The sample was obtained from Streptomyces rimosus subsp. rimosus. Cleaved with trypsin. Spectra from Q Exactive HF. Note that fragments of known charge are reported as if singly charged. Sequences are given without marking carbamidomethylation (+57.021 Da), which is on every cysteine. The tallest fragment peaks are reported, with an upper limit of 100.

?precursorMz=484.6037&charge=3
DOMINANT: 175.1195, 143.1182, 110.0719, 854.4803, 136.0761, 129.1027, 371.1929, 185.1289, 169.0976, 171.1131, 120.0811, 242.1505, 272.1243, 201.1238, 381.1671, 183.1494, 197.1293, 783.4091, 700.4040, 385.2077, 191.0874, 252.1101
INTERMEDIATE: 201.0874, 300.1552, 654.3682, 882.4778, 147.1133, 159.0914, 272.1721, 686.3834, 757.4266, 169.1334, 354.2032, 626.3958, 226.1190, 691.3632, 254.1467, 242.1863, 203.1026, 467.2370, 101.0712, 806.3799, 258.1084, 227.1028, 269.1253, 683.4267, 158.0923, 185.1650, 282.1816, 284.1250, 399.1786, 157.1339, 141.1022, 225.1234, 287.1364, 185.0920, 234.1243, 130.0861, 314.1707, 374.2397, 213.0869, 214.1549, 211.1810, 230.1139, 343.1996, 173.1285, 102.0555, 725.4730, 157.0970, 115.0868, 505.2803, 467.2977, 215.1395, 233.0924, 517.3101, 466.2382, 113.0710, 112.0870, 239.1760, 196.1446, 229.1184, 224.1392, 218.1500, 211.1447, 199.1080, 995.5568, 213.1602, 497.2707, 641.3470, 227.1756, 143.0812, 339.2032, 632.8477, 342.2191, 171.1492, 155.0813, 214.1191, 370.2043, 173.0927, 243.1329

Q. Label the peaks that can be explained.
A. 175.1195 -> y1 +R | 517.3101 -> y5 | 654.3682 -> y6 +H | 783.4091 -> y7 +E | 882.4778 -> y8 +V | 995.5568 -> y9 +L | 641.3470 -> y12 2+ +GTQ | 171.1131 -> b2 +GI | 158.0923 -> y1-NH3 | 143.1182 -> a2 | 230.1139 -> int AAS | 269.1253 -> int GTQ-H2O | 287.1364 -> int GTQ | 343.1996 -> int TQL | 101.0712 -> imm(Q) | 102.0555 -> imm(E) | 110.0719 -> imm(H) | 112.0870 -> imm(R-NH3)

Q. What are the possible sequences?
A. GIGTQLVEHAASLR (prob. 0.99)

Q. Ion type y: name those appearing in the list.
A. y1, y5, y6, y7, y8, y9 and y12.

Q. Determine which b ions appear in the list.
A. b2.